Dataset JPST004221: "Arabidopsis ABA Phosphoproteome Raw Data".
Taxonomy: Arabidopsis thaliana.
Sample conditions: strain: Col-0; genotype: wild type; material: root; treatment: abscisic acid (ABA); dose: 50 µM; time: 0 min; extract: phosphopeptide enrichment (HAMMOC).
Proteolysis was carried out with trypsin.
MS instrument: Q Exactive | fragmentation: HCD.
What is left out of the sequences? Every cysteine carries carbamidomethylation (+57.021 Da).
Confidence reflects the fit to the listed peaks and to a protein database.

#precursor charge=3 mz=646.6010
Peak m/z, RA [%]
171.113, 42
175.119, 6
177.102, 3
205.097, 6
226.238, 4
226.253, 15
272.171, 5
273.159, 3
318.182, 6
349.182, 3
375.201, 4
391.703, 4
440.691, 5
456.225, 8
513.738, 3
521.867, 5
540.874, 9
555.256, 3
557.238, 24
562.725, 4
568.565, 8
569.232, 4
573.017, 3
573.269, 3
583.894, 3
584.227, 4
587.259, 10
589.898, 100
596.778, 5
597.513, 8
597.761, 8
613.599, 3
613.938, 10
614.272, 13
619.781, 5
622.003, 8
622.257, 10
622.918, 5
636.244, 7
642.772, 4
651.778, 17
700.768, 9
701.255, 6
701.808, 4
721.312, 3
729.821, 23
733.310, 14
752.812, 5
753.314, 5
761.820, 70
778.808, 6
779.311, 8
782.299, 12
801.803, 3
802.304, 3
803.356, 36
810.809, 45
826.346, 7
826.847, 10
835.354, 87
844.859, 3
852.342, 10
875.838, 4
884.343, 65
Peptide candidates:
1) AVFGYEM[+15.9949]DEHRAS[+79.9663]SSR - 80%
2) AVFGYEM[+15.9949]DEHRASSS[+79.9663]R - 10%
3) AVFGYEM[+15.9949]DEHRASS[+79.9663]SR - 10%
Neutral mass: 1936.781 Da
Fragment annotation for the first candidate:
ion	m/z
b2	171.113
y1	175.119
internal FG-CO	177.102
internal FG	205.097
b3	318.182
y3	349.182
b4	375.201
y7-H3PO4++	391.703
y7++	440.691
y8-H3PO4++	456.225
y9-H3PO4++	513.738
y13+++	540.874
y9++	562.725
y10-H3PO4++	587.259
y14+++	589.898
prec-H3PO4+++	613.938
prec-H3PO4+++ M+1	614.272
y15+++	622.918
y10++	636.244
y11-H3PO4++	651.778
y11++	700.768
y12-H3PO4++	733.310
y13-H3PO4++	761.820
y13-CH4SO++	778.808
y13-CH4SO++ M+1	779.311
y12++	782.299
y13-H2O++	801.803
y13-NH3++	802.304
y13++	810.809
y14-H3PO4++	835.354
y14-CH4SO++	852.342
y14-NH3++	875.838
y14++	884.343